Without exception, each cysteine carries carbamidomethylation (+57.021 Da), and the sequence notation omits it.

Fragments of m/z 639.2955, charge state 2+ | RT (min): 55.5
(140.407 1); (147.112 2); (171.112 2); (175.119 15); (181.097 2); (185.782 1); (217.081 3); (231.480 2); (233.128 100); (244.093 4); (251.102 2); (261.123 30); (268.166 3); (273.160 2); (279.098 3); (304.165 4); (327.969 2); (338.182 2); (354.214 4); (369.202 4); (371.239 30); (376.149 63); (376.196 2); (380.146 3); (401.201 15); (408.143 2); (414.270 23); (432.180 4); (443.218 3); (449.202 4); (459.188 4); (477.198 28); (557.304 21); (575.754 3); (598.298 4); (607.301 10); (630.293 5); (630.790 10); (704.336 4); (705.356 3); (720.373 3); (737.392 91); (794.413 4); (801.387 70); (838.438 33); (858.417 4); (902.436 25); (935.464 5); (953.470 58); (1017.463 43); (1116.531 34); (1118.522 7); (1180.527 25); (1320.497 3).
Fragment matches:
y1: 175.119
DT internal: 217.081
a2: 233.128
YD-CO internal: 251.102
b2: 261.123
YD internal: 279.098
y3-NH3: 354.214
y7-CH4SO++: 369.202
y3: 371.239
b3: 376.149
YDT internal: 380.146
y7++: 401.201
a4: 449.202
b4-H2O: 459.188
b4: 477.198
y5: 557.304
p-H2O++: 630.293
y6: 704.336
y7-CH4SO: 737.392
y7: 801.387
y8-CH4SO: 838.438
y8: 902.436
y9-CH4SO: 953.470
y9: 1017.463
y10-CH4SO: 1116.531
y10: 1180.527
Possible peptides:
1. PYDTPM(ox)GEPVR: 0.99
Molecular formula: C55H84N14O19S
Calculated mass: 1276.5758 Da
Error: +0.5 ppm
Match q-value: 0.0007
Protein's organism: Bdellovibrio bacteriovorus
Measured neutral mass: 1276.576 Da
Order not shown by the fragments: G7-E8, P9-V10

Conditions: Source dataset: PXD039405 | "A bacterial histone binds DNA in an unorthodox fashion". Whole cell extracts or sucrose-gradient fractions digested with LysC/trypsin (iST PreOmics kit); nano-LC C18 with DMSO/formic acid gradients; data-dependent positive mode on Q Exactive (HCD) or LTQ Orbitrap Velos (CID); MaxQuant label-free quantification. Conditions of this sample: organism: Bdellovibrio bacteriovorus; material: cells; extract: whole cell extract; method: Q Exactive, HCD, 120 min gradient. Enzymatic digestion was performed using trypsin. Dissociation method: HCD.